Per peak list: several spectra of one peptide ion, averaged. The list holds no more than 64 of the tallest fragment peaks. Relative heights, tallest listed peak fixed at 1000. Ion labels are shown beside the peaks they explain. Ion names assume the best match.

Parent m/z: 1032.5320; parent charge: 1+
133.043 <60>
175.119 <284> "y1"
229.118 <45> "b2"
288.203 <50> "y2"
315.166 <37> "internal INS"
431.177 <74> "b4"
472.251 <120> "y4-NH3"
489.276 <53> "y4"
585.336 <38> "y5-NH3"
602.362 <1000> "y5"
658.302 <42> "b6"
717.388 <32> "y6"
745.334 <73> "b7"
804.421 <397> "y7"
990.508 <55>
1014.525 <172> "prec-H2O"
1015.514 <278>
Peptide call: VESDINSIR (0.50) or VESDINSLR (0.50)
Mass alone cannot separate the I and L versions.

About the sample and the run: The sample derives from Homo sapiens. The data were collected using HCD fragmentation.